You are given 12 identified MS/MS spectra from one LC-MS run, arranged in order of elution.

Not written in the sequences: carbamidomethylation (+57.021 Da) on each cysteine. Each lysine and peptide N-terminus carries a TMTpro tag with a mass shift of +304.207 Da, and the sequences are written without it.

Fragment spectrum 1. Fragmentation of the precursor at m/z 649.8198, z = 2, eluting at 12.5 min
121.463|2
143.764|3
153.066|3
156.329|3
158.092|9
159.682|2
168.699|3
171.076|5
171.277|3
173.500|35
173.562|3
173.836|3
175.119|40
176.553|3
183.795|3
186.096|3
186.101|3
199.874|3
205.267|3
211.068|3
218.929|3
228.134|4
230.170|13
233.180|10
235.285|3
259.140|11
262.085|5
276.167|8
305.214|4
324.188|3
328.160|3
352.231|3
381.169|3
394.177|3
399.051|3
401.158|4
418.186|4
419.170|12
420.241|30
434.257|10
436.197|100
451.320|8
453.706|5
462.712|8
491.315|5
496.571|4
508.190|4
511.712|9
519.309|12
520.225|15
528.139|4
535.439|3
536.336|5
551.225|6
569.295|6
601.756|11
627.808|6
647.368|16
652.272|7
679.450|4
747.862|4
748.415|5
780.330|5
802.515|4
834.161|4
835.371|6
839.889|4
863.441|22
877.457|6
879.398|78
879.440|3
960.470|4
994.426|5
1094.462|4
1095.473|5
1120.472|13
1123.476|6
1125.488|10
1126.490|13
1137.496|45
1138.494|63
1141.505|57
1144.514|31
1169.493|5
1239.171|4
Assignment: DVQTDCTR [99%]
Protein: Phosphatidylinositol 4,5-bisphosphate 5-phosphatase A (Inpp5j, Q9JMC1)
Fragment assignments:
| m/z | ion |
|---|---|
| 175.119 | y1 |
| 276.167 | y2 |
| 436.197 | y3 |
| 551.225 | y4 |
| 652.272 | y5 |
| 780.330 | y6 |
| 879.398 | y7 |
| 420.241 | b1 |
| 519.309 | b2 |
| 647.368 | b3 |
| 748.415 | b4 |
| 863.441 | b5 |
| 158.092 | y1-NH3 |
| 259.140 | y2-NH3 |
| 418.186 | y3-H2O |
| 419.170 | y3-NH3 |
| 491.315 | a2 |
| 228.134 | int VQ |
| 262.085 | int CT |
| 305.214 | intact tag |

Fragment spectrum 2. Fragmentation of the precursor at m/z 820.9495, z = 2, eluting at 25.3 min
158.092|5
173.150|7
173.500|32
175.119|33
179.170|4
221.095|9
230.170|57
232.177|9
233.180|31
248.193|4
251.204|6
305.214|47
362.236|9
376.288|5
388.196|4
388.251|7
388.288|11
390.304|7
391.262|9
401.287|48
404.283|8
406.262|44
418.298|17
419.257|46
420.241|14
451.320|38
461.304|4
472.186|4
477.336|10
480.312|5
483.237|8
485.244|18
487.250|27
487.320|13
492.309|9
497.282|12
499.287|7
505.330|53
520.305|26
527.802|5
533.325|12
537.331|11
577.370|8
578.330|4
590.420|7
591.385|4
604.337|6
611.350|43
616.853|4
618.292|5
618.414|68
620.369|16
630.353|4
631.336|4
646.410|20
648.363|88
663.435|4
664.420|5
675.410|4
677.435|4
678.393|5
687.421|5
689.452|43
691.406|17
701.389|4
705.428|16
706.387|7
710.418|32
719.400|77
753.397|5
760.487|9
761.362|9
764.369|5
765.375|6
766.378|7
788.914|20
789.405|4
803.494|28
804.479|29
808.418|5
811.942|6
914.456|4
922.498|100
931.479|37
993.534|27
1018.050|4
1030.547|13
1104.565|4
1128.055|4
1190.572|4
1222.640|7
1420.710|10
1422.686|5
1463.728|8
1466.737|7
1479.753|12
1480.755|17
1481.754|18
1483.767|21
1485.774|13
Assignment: NTQAPDVCK [99%]
Protein: Zinc finger protein 483 (Zfp483, A6KDV6)
Fragment assignments:
| m/z | ion |
|---|---|
| 451.320 | y1 |
| 611.350 | y2 |
| 710.418 | y3 |
| 922.498 | y5 |
| 993.534 | y6 |
| 1222.640 | y8 |
| 419.257 | b1 |
| 520.305 | b2 |
| 648.363 | b3 |
| 719.400 | b4 |
| 931.479 | b6 |
| 1030.547 | b7 |
| 1190.572 | b8 |
| 808.418 | y4-NH3 |
| 1104.565 | y7-NH3 |
| 630.353 | b3-H2O |
| 631.336 | b3-NH3 |
| 701.389 | b4-H2O |
| 914.456 | b6-NH3 |
| 391.262 | a1 |
| 492.309 | a2 |
| 620.369 | a3 |
| 691.406 | a4 |
| 811.942 | parent-H2O++ |
| 472.186 | int PDVC |
| 305.214 | intact tag |

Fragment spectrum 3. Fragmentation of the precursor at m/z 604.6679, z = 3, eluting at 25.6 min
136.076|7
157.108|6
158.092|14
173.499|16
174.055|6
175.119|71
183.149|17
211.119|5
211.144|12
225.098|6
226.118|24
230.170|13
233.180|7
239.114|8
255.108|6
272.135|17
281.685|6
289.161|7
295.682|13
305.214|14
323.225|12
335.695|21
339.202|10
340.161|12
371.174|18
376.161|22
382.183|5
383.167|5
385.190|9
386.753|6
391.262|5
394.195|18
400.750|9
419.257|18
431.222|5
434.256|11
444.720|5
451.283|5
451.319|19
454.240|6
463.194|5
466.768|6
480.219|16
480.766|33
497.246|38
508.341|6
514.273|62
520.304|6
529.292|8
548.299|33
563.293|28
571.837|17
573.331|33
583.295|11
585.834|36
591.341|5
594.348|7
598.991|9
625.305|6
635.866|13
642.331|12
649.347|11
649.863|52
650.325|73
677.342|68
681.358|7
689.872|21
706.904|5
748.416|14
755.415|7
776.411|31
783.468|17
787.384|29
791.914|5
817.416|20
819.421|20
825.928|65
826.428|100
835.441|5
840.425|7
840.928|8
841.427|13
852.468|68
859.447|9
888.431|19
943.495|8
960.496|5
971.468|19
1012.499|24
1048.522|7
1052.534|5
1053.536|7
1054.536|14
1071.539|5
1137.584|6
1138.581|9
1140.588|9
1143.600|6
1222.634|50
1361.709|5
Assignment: ERPLCPLQPQNR [99%]
Fragment assignments:
| m/z | ion |
|---|---|
| 175.119 | y1 |
| 289.161 | y2 |
| 514.273 | y4 |
| 642.331 | y5 |
| 755.415 | y6 |
| 852.468 | y7 |
| 1012.499 | y8 |
| 563.293 | y9++ |
| 1222.634 | y10 |
| 689.872 | y11++ |
| 434.256 | b1 |
| 295.682 | b2++ |
| 400.750 | b4++ |
| 480.766 | b5++ |
| 529.292 | b6++ |
| 585.834 | b7++ |
| 649.863 | b8++ |
| 157.108 | y1-H2O |
| 158.092 | y1-NH3 |
| 272.135 | y2-NH3 |
| 497.246 | y4-NH3 |
| 625.305 | y5-NH3 |
| 835.441 | y7-NH3 |
| 1361.709 | y11-NH3 |
| 681.358 | y11-NH3++ |
| 573.331 | b2-NH3 |
| 335.695 | b3-NH3++ |
| 783.468 | b4-NH3 |
| 943.495 | b5-NH3 |
| 598.991 | parent-NH3+++ |
| 339.202 | int PLQ |
| 340.161 | int PQN |
| 371.174 | int PLC |
| 305.214 | intact tag |

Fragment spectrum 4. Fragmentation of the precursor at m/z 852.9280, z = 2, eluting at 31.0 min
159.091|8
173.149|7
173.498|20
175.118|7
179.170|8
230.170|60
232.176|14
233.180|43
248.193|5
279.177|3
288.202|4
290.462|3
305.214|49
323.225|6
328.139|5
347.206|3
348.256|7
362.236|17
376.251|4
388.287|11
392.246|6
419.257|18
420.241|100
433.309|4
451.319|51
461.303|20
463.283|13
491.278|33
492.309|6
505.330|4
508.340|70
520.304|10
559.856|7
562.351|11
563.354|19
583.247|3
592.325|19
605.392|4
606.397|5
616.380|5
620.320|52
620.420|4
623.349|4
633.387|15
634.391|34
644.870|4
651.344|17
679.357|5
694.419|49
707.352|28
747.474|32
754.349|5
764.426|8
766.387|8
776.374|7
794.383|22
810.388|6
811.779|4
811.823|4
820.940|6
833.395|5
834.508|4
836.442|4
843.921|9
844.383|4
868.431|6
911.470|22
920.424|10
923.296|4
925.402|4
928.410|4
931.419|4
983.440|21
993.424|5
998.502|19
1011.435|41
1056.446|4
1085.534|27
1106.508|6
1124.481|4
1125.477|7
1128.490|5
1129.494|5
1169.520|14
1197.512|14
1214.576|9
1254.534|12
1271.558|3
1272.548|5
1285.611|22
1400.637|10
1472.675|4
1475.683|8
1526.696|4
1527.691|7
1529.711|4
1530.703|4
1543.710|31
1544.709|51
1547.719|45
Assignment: DAESSGCWGK [99%]
Fragment assignments:
| m/z | ion |
|---|---|
| 451.319 | y1 |
| 508.340 | y2 |
| 694.419 | y3 |
| 911.470 | y5 |
| 998.502 | y6 |
| 1085.534 | y7 |
| 1214.576 | y8 |
| 1285.611 | y9 |
| 420.241 | b1 |
| 491.278 | b2 |
| 620.320 | b3 |
| 707.352 | b4 |
| 794.383 | b5 |
| 1011.435 | b7 |
| 1197.512 | b8 |
| 1254.534 | b9 |
| 433.309 | y1-H2O |
| 836.442 | y4-H2O |
| 776.374 | b5-H2O |
| 833.395 | b6-H2O |
| 993.424 | b7-H2O |
| 392.246 | a1 |
| 463.283 | a2 |
| 592.325 | a3 |
| 679.357 | a4 |
| 766.387 | a5 |
| 983.440 | a7 |
| 1169.520 | a8 |
| 843.921 | parent-H2O++ |
| 159.091 | immonium W |
| 305.214 | intact tag |

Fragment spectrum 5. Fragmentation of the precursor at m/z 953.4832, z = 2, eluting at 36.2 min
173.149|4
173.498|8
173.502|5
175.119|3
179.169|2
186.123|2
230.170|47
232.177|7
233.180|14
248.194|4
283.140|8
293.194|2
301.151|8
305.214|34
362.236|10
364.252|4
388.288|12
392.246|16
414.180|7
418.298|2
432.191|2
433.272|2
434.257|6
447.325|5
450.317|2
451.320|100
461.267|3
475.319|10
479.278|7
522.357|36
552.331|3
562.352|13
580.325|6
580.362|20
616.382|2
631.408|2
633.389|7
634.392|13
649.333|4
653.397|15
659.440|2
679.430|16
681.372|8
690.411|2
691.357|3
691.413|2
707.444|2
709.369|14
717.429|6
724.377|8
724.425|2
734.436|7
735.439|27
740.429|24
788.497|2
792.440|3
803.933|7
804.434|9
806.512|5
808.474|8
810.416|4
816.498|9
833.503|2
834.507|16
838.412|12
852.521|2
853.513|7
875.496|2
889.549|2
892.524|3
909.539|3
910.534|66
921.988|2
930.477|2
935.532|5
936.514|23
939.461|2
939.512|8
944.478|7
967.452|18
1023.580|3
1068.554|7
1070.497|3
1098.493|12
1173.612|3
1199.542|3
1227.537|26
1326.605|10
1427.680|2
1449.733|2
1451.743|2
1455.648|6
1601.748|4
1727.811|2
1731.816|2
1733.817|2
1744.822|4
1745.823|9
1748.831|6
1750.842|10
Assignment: SSTEEEMEVEK [99%]
Protein: Golgin B1 (Golgb1, G3V6A8)
Fragment assignments:
| m/z | ion |
|---|---|
| 451.320 | y1 |
| 580.362 | y2 |
| 679.430 | y3 |
| 808.474 | y4 |
| 939.512 | y5 |
| 1068.554 | y6 |
| 1427.680 | y9 |
| 392.246 | b1 |
| 479.278 | b2 |
| 580.325 | b3 |
| 709.369 | b4 |
| 838.412 | b5 |
| 967.452 | b6 |
| 1098.493 | b7 |
| 1227.537 | b8 |
| 1326.605 | b9 |
| 1455.648 | b10 |
| 562.352 | y2-H2O |
| 461.267 | b2-H2O |
| 691.357 | b4-H2O |
| 364.252 | a1 |
| 552.331 | a3 |
| 681.372 | a4 |
| 810.416 | a5 |
| 939.461 | a6 |
| 1070.497 | a7 |
| 1199.542 | a8 |
| 944.478 | parent-H2O++ |
| 305.214 | intact tag |

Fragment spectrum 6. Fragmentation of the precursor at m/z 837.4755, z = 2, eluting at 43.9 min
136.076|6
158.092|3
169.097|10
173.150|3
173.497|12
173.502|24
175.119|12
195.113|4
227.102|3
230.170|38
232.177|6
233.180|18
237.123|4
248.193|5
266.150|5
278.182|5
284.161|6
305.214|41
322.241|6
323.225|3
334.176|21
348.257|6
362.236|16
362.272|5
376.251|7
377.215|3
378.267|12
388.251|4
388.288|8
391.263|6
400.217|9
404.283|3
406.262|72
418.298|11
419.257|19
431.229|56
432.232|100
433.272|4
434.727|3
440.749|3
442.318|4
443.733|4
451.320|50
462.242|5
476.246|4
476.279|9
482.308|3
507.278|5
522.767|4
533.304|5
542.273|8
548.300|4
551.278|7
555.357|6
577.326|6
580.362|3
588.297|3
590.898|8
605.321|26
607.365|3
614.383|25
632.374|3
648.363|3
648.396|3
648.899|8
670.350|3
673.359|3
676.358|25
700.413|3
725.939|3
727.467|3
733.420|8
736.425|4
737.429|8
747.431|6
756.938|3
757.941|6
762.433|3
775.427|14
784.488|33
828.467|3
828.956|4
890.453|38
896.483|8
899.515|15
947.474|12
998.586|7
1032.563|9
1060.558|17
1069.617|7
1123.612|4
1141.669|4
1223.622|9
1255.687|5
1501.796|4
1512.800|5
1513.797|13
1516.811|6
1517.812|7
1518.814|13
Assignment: NGEAVDGLYK [90%]
Fragment assignments:
| m/z | ion |
|---|---|
| 451.320 | y1 |
| 614.383 | y2 |
| 727.467 | y3 |
| 784.488 | y4 |
| 899.515 | y5 |
| 998.586 | y6 |
| 1069.617 | y7 |
| 1255.687 | y9 |
| 419.257 | b1 |
| 476.279 | b2 |
| 605.321 | b3 |
| 676.358 | b4 |
| 775.427 | b5 |
| 890.453 | b6 |
| 947.474 | b7 |
| 1060.558 | b8 |
| 1223.622 | b9 |
| 588.297 | b3-NH3 |
| 391.263 | a1 |
| 577.326 | a3 |
| 648.363 | a4 |
| 747.431 | a5 |
| 1032.563 | a8 |
| 828.467 | parent-H2O++ |
| 828.956 | parent-NH3++ |
| 334.176 | int GLY |
| 136.076 | immonium Y |
| 305.214 | intact tag |

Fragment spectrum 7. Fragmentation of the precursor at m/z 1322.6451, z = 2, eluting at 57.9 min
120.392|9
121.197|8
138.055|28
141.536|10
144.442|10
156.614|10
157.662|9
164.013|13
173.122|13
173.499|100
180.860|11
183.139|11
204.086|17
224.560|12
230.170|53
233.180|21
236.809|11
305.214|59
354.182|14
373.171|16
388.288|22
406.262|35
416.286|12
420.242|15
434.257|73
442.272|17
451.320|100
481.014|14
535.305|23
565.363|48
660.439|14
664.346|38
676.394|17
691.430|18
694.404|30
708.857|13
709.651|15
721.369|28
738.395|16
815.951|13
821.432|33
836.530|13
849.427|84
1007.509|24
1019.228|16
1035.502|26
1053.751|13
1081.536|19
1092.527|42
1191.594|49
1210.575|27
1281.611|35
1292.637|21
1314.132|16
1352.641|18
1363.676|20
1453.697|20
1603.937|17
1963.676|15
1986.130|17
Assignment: ETEGQWGVTAAEEEEENK [99%]
Protein: Tubulin gamma complex component 3 (Tubgcp3, A0A8I6GLP6)
Fragment assignments:
| m/z | ion |
|---|---|
| 451.320 | y1 |
| 565.363 | y2 |
| 694.404 | y3 |
| 1081.536 | y6 |
| 1210.575 | y7 |
| 1281.611 | y8 |
| 1352.641 | y9 |
| 1453.697 | y10 |
| 434.257 | b1 |
| 535.305 | b2 |
| 664.346 | b3 |
| 721.369 | b4 |
| 849.427 | b5 |
| 1035.502 | b6 |
| 1092.527 | b7 |
| 1191.594 | b8 |
| 1292.637 | b9 |
| 1363.676 | b10 |
| 676.394 | y3-H2O |
| 406.262 | a1 |
| 821.432 | a5 |
| 1007.509 | a6 |
| 1314.132 | parent-NH3++ |
| 373.171 | int TAAE |
| 305.214 | intact tag |

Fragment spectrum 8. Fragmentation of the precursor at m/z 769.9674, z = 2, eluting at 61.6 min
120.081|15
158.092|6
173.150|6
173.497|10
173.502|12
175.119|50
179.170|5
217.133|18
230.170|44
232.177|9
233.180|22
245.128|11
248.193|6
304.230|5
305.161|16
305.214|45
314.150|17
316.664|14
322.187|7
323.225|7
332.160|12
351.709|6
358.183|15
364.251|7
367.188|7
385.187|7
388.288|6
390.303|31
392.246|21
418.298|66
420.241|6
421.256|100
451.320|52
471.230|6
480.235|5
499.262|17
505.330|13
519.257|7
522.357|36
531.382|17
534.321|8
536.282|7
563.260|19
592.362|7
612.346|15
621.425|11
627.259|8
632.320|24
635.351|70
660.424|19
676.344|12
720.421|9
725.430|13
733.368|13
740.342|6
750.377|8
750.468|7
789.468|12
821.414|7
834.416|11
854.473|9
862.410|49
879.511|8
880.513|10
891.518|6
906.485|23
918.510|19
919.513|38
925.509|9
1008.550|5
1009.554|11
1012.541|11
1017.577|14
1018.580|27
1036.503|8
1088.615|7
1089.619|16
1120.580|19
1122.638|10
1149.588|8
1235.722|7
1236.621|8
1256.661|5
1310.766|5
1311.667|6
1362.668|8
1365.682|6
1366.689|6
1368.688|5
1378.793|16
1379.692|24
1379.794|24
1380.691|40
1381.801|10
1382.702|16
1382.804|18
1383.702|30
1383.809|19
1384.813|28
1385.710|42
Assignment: LLEEEVAK [99%]
Protein: Golgin B1 (Golgb1, G3V6A8)
Fragment assignments:
| m/z | ion |
|---|---|
| 451.320 | y1 |
| 522.357 | y2 |
| 621.425 | y3 |
| 750.468 | y4 |
| 879.511 | y5 |
| 1008.550 | y6 |
| 418.298 | b1 |
| 531.382 | b2 |
| 660.424 | b3 |
| 789.468 | b4 |
| 918.510 | b5 |
| 1017.577 | b6 |
| 1088.615 | b7 |
| 505.330 | y2-NH3 |
| 390.303 | a1 |
| 305.214 | intact tag |

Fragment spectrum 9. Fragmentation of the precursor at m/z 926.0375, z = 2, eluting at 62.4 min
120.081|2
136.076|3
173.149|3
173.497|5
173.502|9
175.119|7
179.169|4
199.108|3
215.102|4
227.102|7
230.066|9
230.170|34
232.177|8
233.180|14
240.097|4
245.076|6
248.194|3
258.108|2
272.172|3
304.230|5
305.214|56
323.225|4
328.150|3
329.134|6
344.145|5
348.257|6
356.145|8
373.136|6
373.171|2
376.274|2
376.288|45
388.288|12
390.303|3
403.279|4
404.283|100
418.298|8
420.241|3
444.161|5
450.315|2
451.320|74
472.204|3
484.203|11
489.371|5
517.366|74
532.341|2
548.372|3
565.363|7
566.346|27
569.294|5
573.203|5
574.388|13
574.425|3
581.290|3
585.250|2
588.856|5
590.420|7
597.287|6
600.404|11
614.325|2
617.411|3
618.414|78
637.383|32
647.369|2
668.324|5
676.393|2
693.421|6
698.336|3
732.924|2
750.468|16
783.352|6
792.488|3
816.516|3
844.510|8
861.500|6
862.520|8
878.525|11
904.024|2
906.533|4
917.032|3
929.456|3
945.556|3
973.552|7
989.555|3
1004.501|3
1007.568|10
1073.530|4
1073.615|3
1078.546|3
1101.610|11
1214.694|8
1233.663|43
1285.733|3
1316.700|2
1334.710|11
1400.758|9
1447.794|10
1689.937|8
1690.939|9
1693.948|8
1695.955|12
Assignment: VLTPEEQLADK [99%]
Protein: Eukaryotic translation initiation factor 3 subunit J (Eif3j, A0JPM9)
Fragment assignments:
| m/z | ion |
|---|---|
| 451.320 | y1 |
| 566.346 | y2 |
| 637.383 | y3 |
| 750.468 | y4 |
| 878.525 | y5 |
| 1007.568 | y6 |
| 1233.663 | y8 |
| 1334.710 | y9 |
| 1447.794 | y10 |
| 404.283 | b1 |
| 517.366 | b2 |
| 618.414 | b3 |
| 844.510 | b5 |
| 973.552 | b6 |
| 1101.610 | b7 |
| 1214.694 | b8 |
| 1285.733 | b9 |
| 1400.758 | b10 |
| 861.500 | y5-NH3 |
| 989.555 | y6-H2O |
| 1316.700 | y9-H2O |
| 600.404 | b3-H2O |
| 376.288 | a1 |
| 489.371 | a2 |
| 590.420 | a3 |
| 816.516 | a5 |
| 945.556 | a6 |
| 1073.615 | a7 |
| 917.032 | parent-H2O++ |
| 199.108 | int TP |
| 227.102 | int PE |
| 240.097 | int EQ-H2O |
| 258.108 | int EQ |
| 328.150 | int TPE |
| 356.145 | int PEE |
| 484.203 | int PEEQ |
| 597.287 | int PEEQL |
| 668.324 | int PEEQLA |
| 305.214 | intact tag |

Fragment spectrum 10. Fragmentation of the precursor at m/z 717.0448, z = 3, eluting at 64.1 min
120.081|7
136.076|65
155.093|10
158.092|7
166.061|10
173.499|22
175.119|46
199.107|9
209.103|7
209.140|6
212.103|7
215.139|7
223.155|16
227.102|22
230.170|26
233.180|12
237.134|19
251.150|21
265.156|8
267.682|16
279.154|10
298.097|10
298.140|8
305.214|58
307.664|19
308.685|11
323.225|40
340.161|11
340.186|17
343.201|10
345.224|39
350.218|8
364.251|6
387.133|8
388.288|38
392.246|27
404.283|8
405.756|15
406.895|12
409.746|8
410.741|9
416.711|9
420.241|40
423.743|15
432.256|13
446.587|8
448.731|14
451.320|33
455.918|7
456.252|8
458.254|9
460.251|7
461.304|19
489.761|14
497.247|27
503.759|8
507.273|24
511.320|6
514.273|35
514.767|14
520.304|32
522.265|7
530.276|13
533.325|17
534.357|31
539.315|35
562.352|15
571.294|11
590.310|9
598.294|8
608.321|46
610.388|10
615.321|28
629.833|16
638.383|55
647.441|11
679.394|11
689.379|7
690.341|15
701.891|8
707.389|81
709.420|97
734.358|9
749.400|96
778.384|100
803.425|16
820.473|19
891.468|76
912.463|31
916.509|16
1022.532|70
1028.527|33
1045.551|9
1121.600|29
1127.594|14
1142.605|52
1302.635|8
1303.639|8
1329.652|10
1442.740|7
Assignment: SDTVLSDVHLYTPNQR [99%]
Fragment assignments:
| m/z | ion |
|---|---|
| 175.119 | y1 |
| 514.273 | y4 |
| 615.321 | y5 |
| 778.384 | y6 |
| 891.468 | y7 |
| 1028.527 | y8 |
| 514.767 | y8++ |
| 1127.594 | y9 |
| 1329.652 | y11 |
| 1442.740 | y12 |
| 392.246 | b1 |
| 507.273 | b2 |
| 608.321 | b3 |
| 707.389 | b4 |
| 820.473 | b5 |
| 1022.532 | b7 |
| 1121.600 | b8 |
| 629.833 | b9++ |
| 158.092 | y1-NH3 |
| 497.247 | y4-NH3 |
| 598.294 | y5-NH3 |
| 590.310 | b3-H2O |
| 689.379 | b4-H2O |
| 364.251 | a1 |
| 679.394 | a4 |
| 340.161 | int PNQ |
| 350.218 | int VHL |
| 136.076 | immonium Y |
| 305.214 | intact tag |

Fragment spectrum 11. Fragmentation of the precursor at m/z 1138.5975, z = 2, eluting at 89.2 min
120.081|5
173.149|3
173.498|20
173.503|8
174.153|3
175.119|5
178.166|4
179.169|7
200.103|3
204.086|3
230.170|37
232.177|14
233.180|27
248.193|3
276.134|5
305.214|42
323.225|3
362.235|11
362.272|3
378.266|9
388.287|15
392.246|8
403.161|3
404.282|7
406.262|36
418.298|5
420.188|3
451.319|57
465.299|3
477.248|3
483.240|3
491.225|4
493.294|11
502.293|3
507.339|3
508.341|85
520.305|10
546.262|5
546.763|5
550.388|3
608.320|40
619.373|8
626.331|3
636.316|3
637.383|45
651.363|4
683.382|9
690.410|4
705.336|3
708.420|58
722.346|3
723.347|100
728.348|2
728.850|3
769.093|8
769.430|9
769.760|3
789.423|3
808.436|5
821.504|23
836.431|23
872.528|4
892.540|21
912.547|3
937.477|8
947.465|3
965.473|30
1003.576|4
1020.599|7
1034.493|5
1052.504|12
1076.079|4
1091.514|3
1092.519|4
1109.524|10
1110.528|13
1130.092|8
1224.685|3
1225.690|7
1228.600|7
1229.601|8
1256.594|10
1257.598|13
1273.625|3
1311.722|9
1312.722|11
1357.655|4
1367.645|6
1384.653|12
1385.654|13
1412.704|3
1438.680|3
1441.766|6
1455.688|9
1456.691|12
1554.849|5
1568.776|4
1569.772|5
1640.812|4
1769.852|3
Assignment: TSDDIESGFQALAEGK [99%]
Protein: Spectrin alpha chain, erythrocytic 1 (Spta1, D4A678)
Fragment assignments:
| m/z | ion |
|---|---|
| 451.319 | y1 |
| 508.341 | y2 |
| 637.383 | y3 |
| 708.420 | y4 |
| 821.504 | y5 |
| 892.540 | y6 |
| 1020.599 | y7 |
| 1224.685 | y9 |
| 1311.722 | y10 |
| 406.262 | b1 |
| 493.294 | b2 |
| 608.320 | b3 |
| 723.347 | b4 |
| 836.431 | b5 |
| 965.473 | b6 |
| 1052.504 | b7 |
| 1109.524 | b8 |
| 1256.594 | b9 |
| 1384.653 | b10 |
| 1455.688 | b11 |
| 1568.776 | b12 |
| 619.373 | y3-H2O |
| 690.410 | y4-H2O |
| 1003.576 | y7-NH3 |
| 705.336 | b4-H2O |
| 947.465 | b6-H2O |
| 1034.493 | b7-H2O |
| 1091.514 | b8-H2O |
| 378.266 | a1 |
| 465.299 | a2 |
| 808.436 | a5 |
| 937.477 | a6 |
| 1228.600 | a9 |
| 1130.092 | parent-NH3++ |
| 200.103 | int QA |
| 276.134 | int FQ |
| 420.188 | int SGFQ |
| 120.081 | immonium F |
| 305.214 | intact tag |
| 1092.519 | b8-H2O iso1 |
| 1110.528 | b8 iso1 |
| 1229.601 | a9 iso1 |
| 1257.598 | b9 iso1 |
| 1312.722 | y10 iso1 |
| 1385.654 | b10 iso1 |
| 1456.691 | b11 iso1 |
| 1569.772 | b12 iso1 |

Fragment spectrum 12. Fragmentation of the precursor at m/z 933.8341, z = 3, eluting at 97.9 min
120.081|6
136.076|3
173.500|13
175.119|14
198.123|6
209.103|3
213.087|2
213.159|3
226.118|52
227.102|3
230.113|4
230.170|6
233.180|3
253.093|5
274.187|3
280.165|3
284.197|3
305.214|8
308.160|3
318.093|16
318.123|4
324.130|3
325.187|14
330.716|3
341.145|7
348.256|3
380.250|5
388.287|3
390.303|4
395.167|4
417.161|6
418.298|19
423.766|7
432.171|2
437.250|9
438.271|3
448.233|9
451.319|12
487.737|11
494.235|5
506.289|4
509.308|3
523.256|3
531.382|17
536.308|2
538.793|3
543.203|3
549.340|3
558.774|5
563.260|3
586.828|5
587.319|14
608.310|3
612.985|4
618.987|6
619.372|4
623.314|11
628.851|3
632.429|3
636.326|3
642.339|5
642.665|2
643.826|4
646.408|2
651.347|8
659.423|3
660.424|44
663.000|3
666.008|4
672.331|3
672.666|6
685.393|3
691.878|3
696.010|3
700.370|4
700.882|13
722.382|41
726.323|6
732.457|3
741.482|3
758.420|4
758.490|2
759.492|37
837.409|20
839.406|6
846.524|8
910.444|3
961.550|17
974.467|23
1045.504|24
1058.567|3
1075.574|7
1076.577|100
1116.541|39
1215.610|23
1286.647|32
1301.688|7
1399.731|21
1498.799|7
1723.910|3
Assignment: LLEVSDDPQVLAVAAHDVGEYVR [99%]
Protein: V-type proton ATPase subunit H (Atp6v1h, A0A8I5ZWI2)
Fragment assignments:
| m/z | ion |
|---|---|
| 175.119 | y1 |
| 274.187 | y2 |
| 437.250 | y3 |
| 623.314 | y5 |
| 722.382 | y6 |
| 837.409 | y7 |
| 974.467 | y8 |
| 487.737 | y8++ |
| 1045.504 | y9 |
| 523.256 | y9++ |
| 1116.541 | y10 |
| 558.774 | y10++ |
| 1215.610 | y11 |
| 608.310 | y11++ |
| 1286.647 | y12 |
| 643.826 | y12++ |
| 1399.731 | y13 |
| 700.370 | y13++ |
| 1498.799 | y14 |
| 1723.910 | y16 |
| 418.298 | b1 |
| 531.382 | b2 |
| 660.424 | b3 |
| 759.492 | b4 |
| 846.524 | b5 |
| 961.550 | b6 |
| 1076.577 | b7 |
| 1301.688 | b9 |
| 741.482 | b4-H2O |
| 1058.567 | b7-H2O |
| 390.303 | a1 |
| 632.429 | a3 |
| 198.123 | int PQ-CO |
| 209.103 | int AH |
| 213.087 | int DP |
| 213.159 | int VL |
| 226.118 | int PQ |
| 253.093 | int HD |
| 284.197 | int VLA |
| 318.093 | int SDD |
| 324.130 | int AHD |
| 325.187 | int PQV |
| 341.145 | int DPQ |
| 395.167 | int AAHD |
| 417.161 | int VSDD |
| 438.271 | int PQVL |
| 509.308 | int PQVLA |
| 136.076 | immonium Y |
| 305.214 | intact tag |

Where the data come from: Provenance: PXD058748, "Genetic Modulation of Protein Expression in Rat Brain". Sample: Rattus norvegicus. Conditions of this sample: material: whole brain. Proteins were proteolysed with trypsin. Mass spectrometer Orbitrap Fusion, fragmentation HCD.